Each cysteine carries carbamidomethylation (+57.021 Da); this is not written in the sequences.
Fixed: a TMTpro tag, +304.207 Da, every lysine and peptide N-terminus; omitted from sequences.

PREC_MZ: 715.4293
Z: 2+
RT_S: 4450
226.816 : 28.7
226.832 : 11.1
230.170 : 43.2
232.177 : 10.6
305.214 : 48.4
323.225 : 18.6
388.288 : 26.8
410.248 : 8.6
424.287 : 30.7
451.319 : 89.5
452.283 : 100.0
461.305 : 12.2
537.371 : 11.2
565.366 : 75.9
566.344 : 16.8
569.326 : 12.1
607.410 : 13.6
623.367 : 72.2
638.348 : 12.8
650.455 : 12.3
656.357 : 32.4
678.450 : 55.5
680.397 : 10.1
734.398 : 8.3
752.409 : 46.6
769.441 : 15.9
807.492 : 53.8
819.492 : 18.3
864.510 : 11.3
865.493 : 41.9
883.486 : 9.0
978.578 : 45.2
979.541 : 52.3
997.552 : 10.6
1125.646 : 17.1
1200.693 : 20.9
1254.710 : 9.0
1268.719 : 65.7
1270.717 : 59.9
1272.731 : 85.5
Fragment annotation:
m/z 451.319: y1
m/z 566.344: y2
m/z 623.367: y3
m/z 752.409: y4
m/z 865.493: y5
m/z 978.578: y6
m/z 452.283: b1
m/z 565.366: b2
m/z 678.450: b3
m/z 807.492: b4
m/z 864.510: b5
m/z 979.541: b6
m/z 734.398: y4-18
m/z 424.287: a1
m/z 537.371: a2
m/z 650.455: a3
m/z 305.214: whole tag
Shortlist:
#1 FLLEGDK	0.99
Mods: only the fixed ones
Theoretical neutral mass: 1428.8474 Da
Precursor error: -2.3 ppm
Bond coverage: 6 of 6
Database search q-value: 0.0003
Order not shown by the fragments: none

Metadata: The sample is from Bdellovibrio bacteriovorus HD100. Conditions of this sample: strain: HD100 and K-12 MG1655; material: cell pellet; genotype: wild type; medium: Ca/HEPES buffer. Enzyme: trypsin. Mass spectrometer used: Orbitrap Fusion Lumos.